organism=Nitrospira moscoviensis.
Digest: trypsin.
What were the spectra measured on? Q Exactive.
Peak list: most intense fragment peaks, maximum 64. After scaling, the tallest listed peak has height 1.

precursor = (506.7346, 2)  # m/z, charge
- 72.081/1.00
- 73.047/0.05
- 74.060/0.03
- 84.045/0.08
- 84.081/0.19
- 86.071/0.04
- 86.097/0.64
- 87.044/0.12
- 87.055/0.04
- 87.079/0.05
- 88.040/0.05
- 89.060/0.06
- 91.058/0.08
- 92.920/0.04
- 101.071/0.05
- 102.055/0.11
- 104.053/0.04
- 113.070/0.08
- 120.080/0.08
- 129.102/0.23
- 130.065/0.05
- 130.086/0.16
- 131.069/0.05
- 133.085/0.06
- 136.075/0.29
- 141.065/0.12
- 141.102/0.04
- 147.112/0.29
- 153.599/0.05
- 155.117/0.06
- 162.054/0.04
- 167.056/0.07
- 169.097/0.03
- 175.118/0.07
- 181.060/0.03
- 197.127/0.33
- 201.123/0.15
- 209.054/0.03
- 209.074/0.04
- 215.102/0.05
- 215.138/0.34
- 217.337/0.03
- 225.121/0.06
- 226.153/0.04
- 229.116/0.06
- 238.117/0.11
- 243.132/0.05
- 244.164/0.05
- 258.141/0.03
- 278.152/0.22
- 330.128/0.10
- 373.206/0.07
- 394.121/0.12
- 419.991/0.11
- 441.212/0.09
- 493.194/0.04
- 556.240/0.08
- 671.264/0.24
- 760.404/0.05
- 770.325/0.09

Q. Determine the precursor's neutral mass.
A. Result 1011.455 Da; calc: (m/z − 1.00728) × 2.

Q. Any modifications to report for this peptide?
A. The answer is no.

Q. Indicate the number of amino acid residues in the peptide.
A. Peptide length = 8 residues.

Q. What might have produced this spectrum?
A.
1. ELVDDYMK, very high, 99%

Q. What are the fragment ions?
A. Imm-V at 72.081 | Imm-E-H2O at 84.045 | Imm-K-NH3 at 84.081 | Imm-L/I at 86.097 | Imm-D at 88.040 | a1 at 102.055 | Imm-M at 104.053 | y1-H2O at 129.102 | y1-NH3 at 130.086 | Imm-Y at 136.075 | y1 at 147.112 | int(VD) at 215.102 | a2 at 215.138 | b2-H2O at 225.121 | b2 at 243.132 | y2 at 278.152 | int(VDD) at 330.128 | int(DDY) at 394.121 | y3 at 441.212 | y4 at 556.240 | y5 at 671.264 | y6 at 770.325

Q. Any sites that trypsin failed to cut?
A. Count: 0.

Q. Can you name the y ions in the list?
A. y1, y2, y3, y4, y5 and y6.

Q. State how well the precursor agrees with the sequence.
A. Calc. m/z 506.7364, error -3.6 ppm.